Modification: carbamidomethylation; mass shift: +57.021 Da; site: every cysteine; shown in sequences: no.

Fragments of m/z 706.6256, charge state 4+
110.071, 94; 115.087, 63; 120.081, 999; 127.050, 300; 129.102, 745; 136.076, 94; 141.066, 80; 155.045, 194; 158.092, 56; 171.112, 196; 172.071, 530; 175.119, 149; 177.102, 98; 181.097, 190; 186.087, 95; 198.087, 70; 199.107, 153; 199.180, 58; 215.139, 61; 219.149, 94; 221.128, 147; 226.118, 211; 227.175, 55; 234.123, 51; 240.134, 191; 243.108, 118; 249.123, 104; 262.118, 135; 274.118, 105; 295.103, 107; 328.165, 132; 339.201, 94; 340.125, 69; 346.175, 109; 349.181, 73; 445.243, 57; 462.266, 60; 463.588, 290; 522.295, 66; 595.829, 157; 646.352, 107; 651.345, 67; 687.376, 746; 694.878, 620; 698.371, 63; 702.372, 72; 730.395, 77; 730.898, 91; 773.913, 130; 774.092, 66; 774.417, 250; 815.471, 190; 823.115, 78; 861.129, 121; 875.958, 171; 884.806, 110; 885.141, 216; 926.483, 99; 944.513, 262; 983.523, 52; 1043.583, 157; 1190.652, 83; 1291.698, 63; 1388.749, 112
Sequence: GNANFNLKLTGFSAPTFVEKPQISSR
Match probability: 99%
Modified residues: none
Neutral mass: 2822.473 Da
Residues whose order the peaks leave open: G1-N2, N6-L9, G11-F12, P21-Q22
Fragment annotation:
120.081  immonium F
687.376  y6
694.878  y12++
172.071  b2
463.588  y12+++
944.513  y8
885.141  y24+++ isotope
226.118  int PQ
171.112  int PT-CO
155.045  b2-NH3
815.471  y7
181.097  int PT-H2O
875.958  y16++
1043.583  y9
595.829  y10++
199.107  int PT
175.119  y1
221.128  int TF-CO
262.118  int NF
328.165  int PTF-H2O
773.913  y14++
861.129  y23+++
243.108  b3
1388.749  y12
884.806  y24+++
346.175  int PTF
646.352  y11++
249.123  int TF
926.483  y17++
186.087  int NA
339.201  int PQI
730.898  y13++ isotope
1190.652  y10
823.115  y22+++
730.395  y13++
349.181  y3
702.372  prec-NH3++++
340.125  b4-NH3
774.092  y21+++
522.295  y9++
1291.698  y11
215.139  int LT
462.266  y4
445.243  y4-NH3
158.092  y1-NH3
234.123  int NF-CO

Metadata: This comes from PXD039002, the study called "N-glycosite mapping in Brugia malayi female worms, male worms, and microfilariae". Sampled organism(s): Brugia malayi. The sample: material: whole worms; time: adult male; treatment: PNGase F deglycosylation in 18O water; extract: total tryptic peptides (no enrichment). The peptides result from digestion with trypsin. The mass spectrometer used for acquisition was Q Exactive.